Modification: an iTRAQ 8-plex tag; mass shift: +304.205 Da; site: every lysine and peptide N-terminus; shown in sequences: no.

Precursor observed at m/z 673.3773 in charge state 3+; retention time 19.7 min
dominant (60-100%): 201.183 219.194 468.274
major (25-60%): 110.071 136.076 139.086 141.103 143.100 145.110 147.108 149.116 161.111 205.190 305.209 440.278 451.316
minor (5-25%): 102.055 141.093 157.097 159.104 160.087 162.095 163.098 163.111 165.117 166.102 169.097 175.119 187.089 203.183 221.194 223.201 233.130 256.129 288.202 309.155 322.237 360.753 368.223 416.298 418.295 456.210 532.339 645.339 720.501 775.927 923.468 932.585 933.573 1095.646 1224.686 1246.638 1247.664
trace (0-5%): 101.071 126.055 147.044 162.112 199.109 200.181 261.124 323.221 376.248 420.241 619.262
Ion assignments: 451.32 is y1 | 720.50 is y3 | 360.75 is y3++ | 932.59 is y5 | 1095.65 is y6 | 1224.69 is y7 | 775.93 is y11++ | 468.27 is b1 | 923.47 is b6 | 440.28 is a1 | 256.13 is int(PAS) | 456.21 is int(PASAE) | 102.06 is imm(E) | 136.08 is imm(Y) | 305.21 is whole tag
Proposed peptides: {"YPASAEYPDLRK": 0.99}
Elemental formula: C78[13C]14H144N22[15N]2O26
Theoretical neutral mass: 2017.1094 Da
Precursor error: +0.3 ppm
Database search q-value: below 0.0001
Species: Acanthochromis polyacanthus
Observed mass: 2017.110 Da
Order not shown by the fragments: P2-A5, P8-D9, L10-R11

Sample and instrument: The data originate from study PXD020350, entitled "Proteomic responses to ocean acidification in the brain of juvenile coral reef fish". Derived from Acanthochromis polyacanthus. The sample: material: whole brain; time: juvenile, 5 weeks old; extract: protein, tryptic peptides, SCX fractionated; mixed channels: control and elevated CO2 (short-term, long-term, inter-generational) for sensitive and tolerant parental phenotypes. Digestion was done with trypsin. MS instrument: Q Exactive HF.